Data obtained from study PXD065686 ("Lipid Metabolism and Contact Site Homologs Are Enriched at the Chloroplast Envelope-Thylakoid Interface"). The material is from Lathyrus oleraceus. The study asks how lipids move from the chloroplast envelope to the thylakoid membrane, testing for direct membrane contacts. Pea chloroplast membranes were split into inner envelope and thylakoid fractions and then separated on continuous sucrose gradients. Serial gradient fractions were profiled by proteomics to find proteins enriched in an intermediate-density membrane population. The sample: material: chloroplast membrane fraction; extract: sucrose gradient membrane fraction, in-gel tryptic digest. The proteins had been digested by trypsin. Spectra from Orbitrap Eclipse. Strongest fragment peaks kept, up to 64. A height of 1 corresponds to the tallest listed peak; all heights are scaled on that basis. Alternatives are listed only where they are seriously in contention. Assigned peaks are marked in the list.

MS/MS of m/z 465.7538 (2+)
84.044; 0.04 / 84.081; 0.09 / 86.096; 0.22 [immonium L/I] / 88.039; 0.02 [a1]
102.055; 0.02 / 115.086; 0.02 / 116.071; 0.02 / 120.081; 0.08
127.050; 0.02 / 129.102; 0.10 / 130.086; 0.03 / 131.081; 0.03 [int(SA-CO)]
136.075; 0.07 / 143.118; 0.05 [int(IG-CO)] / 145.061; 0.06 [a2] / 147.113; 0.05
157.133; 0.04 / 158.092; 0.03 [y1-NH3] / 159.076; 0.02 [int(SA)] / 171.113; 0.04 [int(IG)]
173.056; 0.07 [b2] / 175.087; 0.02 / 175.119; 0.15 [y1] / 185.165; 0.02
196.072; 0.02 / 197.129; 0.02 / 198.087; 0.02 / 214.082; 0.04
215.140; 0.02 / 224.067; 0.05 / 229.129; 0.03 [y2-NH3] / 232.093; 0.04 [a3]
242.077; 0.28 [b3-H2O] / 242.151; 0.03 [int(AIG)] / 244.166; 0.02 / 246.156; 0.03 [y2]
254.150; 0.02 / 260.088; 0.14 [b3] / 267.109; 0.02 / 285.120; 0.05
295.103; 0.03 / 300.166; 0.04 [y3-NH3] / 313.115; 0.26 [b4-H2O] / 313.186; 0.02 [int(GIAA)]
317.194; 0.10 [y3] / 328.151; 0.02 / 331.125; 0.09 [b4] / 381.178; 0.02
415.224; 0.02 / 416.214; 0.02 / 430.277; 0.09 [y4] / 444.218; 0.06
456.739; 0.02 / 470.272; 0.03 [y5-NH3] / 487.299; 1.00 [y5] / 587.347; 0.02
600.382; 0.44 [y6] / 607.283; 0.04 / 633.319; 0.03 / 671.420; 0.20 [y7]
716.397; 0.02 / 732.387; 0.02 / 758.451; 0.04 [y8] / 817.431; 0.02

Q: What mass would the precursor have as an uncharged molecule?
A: The calculation (m/z − 1.00728) × 2 returns 929.493 Da.

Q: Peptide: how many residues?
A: The peptide is 10 residues long.

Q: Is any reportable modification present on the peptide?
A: Affirmative: deamidation on N1.

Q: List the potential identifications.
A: N(+0.98)GSAIGIAAR, almost certain

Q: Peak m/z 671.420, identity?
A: mz=671.420; ion=y7; description=the last 7 residues (AIGIAAR), charge 1+

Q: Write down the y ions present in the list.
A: y1, y2, y3, y4, y5, y6, y7 and y8.